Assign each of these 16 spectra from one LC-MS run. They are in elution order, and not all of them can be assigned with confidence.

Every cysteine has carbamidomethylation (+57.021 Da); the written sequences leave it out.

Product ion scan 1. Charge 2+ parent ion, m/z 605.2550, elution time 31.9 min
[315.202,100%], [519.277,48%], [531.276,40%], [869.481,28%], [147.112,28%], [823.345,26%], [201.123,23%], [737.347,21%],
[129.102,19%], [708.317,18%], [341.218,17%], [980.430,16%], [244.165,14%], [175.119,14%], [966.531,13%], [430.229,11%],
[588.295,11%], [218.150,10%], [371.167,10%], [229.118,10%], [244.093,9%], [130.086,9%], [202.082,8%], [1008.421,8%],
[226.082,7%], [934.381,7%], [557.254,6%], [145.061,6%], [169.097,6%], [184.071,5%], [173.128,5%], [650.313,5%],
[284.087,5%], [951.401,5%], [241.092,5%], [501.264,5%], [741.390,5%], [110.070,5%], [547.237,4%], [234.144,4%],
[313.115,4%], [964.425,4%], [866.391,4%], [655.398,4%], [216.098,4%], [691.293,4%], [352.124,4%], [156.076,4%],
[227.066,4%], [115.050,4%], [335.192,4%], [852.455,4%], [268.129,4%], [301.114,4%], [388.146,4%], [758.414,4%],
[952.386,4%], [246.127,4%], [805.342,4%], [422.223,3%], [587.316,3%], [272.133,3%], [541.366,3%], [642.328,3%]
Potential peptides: no reliable match

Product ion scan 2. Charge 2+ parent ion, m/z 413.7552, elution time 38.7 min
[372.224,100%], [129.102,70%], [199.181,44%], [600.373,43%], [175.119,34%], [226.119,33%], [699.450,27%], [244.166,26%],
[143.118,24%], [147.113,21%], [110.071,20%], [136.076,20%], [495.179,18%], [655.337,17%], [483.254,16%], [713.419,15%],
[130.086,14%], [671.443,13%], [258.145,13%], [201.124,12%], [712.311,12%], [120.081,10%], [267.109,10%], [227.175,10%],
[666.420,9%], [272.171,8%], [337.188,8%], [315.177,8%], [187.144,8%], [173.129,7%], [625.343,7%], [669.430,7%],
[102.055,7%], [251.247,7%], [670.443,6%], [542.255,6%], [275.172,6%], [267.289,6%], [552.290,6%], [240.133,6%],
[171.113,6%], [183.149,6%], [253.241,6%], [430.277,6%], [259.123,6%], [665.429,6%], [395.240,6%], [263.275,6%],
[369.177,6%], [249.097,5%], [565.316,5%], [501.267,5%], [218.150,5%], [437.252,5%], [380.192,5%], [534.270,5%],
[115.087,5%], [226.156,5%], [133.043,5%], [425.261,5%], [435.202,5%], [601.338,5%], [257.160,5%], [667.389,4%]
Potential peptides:
1. IIVEPQK, probability 95%
Calculated mass: 825.4960 Da
Precursor mass error: -0.2 ppm
Order not fixed by the main ion series: none
Peak identities: 372.22 = y3; 129.10 = y1-H2O; 199.18 = a2; 147.11 = y1; 483.25 = y4-H2O; 713.42 = y6; 130.09 = y1-NH3; 258.15 = y2-NH3; 227.18 = b2; 102.06 = imm E; 275.17 = y2; 501.27 = y4; 257.16 = y2-H2O

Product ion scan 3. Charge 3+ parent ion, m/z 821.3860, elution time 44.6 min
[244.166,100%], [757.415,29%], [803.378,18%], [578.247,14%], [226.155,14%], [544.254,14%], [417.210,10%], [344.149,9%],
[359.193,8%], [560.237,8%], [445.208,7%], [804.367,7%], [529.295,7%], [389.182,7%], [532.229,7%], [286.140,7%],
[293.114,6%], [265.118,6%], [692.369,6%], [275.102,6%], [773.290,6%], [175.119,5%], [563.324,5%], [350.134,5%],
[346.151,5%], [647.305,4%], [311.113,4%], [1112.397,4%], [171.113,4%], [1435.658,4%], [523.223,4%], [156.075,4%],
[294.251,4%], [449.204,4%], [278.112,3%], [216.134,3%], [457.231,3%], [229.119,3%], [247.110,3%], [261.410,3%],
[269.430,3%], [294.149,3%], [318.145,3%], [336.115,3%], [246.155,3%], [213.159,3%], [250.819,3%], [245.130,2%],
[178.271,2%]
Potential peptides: unidentified

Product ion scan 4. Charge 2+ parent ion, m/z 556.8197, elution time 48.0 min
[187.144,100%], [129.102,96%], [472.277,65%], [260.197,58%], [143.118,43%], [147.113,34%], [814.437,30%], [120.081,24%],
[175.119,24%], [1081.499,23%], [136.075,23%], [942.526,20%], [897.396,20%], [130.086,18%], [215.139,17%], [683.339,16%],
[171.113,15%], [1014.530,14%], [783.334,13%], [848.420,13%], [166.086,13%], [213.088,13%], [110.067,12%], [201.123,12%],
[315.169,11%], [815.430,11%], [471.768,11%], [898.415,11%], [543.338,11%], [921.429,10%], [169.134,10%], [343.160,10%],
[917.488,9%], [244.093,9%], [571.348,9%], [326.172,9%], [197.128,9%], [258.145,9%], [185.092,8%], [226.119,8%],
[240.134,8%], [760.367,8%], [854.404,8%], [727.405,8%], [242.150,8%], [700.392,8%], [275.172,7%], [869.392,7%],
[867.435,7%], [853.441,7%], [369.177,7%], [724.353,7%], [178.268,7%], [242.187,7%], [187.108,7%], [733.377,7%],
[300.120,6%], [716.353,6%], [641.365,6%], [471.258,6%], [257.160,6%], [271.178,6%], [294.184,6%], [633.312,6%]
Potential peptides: no confident match

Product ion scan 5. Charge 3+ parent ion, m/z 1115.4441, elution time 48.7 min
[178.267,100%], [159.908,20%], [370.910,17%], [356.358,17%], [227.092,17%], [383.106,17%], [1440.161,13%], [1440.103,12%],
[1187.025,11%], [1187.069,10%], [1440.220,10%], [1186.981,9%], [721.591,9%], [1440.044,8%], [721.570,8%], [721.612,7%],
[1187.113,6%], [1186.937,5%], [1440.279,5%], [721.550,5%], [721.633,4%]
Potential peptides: unidentified

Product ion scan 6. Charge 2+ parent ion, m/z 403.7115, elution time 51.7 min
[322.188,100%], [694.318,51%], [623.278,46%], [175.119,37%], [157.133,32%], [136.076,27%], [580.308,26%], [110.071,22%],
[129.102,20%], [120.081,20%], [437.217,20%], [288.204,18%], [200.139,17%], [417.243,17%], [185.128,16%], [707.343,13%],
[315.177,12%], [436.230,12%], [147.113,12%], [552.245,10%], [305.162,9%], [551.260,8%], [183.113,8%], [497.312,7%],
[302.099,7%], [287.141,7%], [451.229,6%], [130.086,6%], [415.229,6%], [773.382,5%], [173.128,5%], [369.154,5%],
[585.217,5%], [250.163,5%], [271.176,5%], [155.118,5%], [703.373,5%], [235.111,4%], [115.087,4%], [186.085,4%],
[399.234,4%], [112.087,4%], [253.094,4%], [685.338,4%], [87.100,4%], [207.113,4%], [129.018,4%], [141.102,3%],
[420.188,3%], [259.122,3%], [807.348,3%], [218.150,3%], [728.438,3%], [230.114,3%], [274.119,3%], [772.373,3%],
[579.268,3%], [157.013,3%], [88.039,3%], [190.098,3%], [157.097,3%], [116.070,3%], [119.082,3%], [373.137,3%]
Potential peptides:
1. VGAQEFR, probability 55%
2. anything else, probability 45%
Peak identities: 322.19 = y2; 175.12 = y1; 129.10 = a2; 120.08 = imm F; 200.14 = a3; 707.34 = y6; 305.16 = y2-NH3; 451.23 = y3; 112.09 = imm R-NH3; 157.10 = b2

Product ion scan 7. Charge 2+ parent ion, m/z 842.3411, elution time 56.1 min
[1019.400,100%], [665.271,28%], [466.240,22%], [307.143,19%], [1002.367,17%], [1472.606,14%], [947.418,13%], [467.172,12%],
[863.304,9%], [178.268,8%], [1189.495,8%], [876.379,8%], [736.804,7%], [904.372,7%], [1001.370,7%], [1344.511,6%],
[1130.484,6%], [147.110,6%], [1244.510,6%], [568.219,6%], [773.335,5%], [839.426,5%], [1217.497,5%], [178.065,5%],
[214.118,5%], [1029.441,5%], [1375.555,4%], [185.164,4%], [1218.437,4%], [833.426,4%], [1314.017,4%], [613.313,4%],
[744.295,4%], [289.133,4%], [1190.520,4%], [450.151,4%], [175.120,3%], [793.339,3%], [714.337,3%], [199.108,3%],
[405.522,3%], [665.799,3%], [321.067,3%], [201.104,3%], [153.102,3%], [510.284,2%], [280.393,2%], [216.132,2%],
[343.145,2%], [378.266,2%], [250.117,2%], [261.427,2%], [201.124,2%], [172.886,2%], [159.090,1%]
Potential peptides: no confident match

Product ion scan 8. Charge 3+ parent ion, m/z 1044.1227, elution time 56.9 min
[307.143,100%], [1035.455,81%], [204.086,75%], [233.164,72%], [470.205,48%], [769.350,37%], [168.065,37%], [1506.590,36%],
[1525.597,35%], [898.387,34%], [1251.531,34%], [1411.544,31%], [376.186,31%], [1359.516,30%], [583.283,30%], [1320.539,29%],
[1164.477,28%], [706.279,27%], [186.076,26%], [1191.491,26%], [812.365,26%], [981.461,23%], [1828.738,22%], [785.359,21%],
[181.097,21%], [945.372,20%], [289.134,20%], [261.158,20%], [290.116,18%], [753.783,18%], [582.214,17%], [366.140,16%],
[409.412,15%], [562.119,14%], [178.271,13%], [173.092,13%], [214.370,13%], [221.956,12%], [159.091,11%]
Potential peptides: no confident match
Seems to contain ions of: FLDSTNCSEHEGELYCK, charge 2, m/z 1044.94; its peaks: 261.16 = b2; 307.14 = y2; 376.19 = b3; 470.21 = y3; 769.35 = y6; 1035.46 = y8; 1251.53 = y10; 1506.59 = b13; 1525.60 = y12

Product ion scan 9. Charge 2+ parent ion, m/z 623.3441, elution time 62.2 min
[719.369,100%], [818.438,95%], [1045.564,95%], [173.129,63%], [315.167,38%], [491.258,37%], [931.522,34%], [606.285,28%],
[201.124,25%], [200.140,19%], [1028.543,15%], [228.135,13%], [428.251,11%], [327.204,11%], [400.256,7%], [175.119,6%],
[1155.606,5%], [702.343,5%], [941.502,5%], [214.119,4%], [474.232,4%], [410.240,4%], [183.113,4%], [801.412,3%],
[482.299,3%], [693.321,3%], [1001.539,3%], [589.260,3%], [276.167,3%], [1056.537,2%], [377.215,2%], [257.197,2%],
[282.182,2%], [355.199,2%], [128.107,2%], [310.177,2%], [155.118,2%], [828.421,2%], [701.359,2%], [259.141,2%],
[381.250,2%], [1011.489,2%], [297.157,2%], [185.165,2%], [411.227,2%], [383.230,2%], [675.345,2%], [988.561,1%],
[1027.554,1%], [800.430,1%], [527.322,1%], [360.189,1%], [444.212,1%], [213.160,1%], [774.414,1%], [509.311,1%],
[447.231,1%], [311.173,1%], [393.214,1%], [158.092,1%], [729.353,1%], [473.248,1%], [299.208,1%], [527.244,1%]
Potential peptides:
1. TVNLVLDNTTR, probability 90%
Calculated mass: 1244.6725 Da
Precursor mass error: +0.9 ppm
Order not fixed by the main ion series: T1-V2
Peak identities: 719.37 = y6; 818.44 = y7; 1045.56 = y9; 173.13 = a2; 315.17 = b3; 491.26 = y4; 931.52 = y8; 606.29 = y5; 201.12 = b2; 200.14 = internal-NL-CO; 1028.54 = y9-NH3; 228.14 = internal-NL; 428.25 = b4; 327.20 = internal-VNL; 400.26 = a4; 175.12 = y1; 702.34 = y6-NH3; 214.12 = internal-VN; 474.23 = y4-NH3; 410.24 = b4-H2O; 183.11 = b2-H2O; 801.41 = y7-NH3; 589.26 = y5-NH3; 276.17 = y2; 377.22 = y3; 701.36 = y6-H2O; 259.14 = y2-NH3; 297.16 = b3-H2O; 185.17 = internal-LV-CO; 411.23 = b4-NH3; 1027.55 = y9-H2O; 800.43 = y7-H2O; 527.32 = b5; 360.19 = y6^2; 444.21 = internal-LDNT; 213.16 = internal-LV; 509.31 = b5-H2O; 158.09 = y1-NH3; 473.25 = y4-H2O

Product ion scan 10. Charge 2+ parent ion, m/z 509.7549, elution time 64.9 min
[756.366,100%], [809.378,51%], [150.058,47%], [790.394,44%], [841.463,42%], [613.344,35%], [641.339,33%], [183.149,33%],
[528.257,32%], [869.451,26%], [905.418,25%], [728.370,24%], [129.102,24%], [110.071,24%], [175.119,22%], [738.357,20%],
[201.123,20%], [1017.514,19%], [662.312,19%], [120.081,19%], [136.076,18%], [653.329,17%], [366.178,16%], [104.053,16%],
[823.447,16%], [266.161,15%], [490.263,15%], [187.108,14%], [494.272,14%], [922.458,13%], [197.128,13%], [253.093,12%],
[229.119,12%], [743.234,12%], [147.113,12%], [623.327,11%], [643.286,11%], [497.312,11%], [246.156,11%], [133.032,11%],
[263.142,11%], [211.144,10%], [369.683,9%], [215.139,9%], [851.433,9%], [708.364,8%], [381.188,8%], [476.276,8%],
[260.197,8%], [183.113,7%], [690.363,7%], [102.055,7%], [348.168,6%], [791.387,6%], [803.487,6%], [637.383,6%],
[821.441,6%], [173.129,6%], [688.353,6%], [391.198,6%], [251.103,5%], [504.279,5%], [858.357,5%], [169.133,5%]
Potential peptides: no confident match

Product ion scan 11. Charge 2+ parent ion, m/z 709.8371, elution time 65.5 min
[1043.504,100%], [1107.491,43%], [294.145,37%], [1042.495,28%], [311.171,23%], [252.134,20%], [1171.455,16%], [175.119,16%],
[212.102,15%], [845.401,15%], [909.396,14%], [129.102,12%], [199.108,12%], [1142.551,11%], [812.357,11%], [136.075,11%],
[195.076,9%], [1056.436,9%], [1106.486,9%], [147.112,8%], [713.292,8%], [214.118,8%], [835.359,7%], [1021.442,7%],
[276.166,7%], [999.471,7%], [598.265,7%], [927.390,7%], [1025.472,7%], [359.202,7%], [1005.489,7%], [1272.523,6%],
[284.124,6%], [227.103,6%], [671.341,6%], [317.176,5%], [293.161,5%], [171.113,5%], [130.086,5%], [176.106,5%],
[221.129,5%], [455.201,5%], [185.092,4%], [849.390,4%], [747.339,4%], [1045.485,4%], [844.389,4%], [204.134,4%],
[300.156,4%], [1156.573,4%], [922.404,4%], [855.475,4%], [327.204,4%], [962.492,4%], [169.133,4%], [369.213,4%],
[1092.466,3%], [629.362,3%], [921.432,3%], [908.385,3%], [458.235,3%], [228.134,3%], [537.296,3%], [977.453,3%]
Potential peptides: unknown

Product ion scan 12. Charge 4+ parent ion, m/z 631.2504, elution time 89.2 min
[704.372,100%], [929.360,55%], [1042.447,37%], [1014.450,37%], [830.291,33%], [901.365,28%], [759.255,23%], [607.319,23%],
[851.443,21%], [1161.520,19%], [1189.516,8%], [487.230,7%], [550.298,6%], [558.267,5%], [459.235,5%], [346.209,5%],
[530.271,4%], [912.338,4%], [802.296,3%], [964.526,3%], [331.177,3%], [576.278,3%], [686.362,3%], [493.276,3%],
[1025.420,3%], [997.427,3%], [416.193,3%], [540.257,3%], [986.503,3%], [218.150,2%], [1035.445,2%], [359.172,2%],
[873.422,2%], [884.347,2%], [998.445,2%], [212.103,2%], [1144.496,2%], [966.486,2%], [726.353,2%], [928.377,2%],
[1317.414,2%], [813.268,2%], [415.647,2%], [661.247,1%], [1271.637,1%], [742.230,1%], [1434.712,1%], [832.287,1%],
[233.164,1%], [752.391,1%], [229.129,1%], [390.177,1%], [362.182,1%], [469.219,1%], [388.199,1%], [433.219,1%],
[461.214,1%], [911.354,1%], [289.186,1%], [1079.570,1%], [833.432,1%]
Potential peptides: no reliable match

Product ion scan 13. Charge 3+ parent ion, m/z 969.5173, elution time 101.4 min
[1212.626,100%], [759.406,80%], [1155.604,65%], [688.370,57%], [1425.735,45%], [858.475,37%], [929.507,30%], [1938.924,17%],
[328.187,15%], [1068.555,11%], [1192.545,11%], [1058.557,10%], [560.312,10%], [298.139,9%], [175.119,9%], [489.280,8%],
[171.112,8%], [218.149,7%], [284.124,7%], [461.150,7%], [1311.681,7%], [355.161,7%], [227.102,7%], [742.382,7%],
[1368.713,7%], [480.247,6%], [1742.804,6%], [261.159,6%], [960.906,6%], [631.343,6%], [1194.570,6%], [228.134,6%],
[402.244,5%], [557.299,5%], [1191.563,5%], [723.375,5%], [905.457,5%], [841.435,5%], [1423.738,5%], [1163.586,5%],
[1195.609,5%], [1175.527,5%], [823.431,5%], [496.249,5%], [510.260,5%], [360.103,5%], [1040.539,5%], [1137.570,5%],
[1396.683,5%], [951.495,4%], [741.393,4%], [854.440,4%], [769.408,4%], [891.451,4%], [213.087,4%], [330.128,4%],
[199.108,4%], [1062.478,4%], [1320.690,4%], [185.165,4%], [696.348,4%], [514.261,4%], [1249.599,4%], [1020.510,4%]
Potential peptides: unidentified

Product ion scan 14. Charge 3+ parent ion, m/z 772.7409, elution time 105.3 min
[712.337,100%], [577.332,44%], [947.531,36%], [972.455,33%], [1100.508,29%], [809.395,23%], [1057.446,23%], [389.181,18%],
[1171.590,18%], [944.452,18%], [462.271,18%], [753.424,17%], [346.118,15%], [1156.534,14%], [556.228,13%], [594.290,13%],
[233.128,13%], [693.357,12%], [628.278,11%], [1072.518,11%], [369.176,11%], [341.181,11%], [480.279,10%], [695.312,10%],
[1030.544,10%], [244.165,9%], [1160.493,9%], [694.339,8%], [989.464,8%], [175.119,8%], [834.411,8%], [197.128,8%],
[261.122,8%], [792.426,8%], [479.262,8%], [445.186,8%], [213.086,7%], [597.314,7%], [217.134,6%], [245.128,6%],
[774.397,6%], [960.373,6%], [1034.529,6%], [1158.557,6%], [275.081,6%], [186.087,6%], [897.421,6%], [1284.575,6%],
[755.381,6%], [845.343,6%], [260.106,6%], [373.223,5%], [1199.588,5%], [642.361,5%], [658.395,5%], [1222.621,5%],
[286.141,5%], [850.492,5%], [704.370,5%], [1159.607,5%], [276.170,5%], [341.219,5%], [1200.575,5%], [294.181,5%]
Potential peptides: unidentified

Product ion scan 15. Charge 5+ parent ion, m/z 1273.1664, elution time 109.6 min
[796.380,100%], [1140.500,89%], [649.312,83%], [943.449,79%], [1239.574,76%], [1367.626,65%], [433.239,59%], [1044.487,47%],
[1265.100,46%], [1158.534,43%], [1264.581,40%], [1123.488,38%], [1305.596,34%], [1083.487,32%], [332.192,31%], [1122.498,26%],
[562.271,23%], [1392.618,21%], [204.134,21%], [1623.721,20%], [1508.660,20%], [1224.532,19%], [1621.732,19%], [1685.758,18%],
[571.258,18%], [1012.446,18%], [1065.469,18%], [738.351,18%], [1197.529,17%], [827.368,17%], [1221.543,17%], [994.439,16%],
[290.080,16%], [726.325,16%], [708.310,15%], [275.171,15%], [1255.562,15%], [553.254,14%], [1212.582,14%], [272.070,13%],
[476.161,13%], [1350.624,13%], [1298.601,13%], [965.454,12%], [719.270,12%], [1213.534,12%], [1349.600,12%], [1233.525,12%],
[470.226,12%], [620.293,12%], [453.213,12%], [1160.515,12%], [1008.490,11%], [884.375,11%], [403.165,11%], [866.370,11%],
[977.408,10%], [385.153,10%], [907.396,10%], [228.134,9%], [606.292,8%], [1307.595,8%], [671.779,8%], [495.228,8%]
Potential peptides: not identified

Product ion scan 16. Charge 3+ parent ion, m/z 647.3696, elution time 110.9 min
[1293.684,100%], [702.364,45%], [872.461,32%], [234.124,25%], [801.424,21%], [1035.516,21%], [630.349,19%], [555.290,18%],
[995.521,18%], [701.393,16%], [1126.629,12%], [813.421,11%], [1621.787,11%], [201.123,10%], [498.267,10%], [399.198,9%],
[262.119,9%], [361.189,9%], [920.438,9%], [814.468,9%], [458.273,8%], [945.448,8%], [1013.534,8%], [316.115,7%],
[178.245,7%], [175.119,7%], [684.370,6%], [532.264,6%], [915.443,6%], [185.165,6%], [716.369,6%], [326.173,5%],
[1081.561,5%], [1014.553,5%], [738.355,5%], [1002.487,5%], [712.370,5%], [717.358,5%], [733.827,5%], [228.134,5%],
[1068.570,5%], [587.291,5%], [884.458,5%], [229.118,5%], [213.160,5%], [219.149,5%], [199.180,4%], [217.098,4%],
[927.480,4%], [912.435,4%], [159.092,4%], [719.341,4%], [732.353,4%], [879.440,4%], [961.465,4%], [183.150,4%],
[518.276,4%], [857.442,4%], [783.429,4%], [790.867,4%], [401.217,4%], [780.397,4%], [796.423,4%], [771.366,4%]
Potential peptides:
1. VREIWEISILATAPSVR, probability 98%
Calculated mass: 1939.0891 Da
Precursor mass error: -1.1 ppm
Order not fixed by the main ion series: V1-W5, I7-S8, T12-A13, P14-V16
Peak identities: 630.35 = y6; 555.29 = b9-NH3^2; 995.52 = b8-H2O; 701.39 = y7; 1126.63 = b9; 813.42 = b6; 498.27 = b8-H2O^2; 814.47 = y8; 458.27 = y4; 1013.53 = b8; 175.12 = y1; 684.37 = b5; 159.09 = imm W

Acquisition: Spermatostyles microdissected from seminal vesicles, sperm removed, solubilised in Laemmli buffer, separated by SDS-PAGE into 4 slices, in-gel trypsin digestion; nanoLC C18 90 min gradient on Orbitrap Fusion Lumos, data-dependent top-20 CID MS/MS. Sample details: organism: Cuerna striata; material: spermatostyles (pooled from several males); extract: SDS-PAGE gel slice, in-gel tryptic digest; fraction: gel slice 4. The proteins were cleaved with trypsin. Acquisition instrument: Orbitrap Fusion Lumos.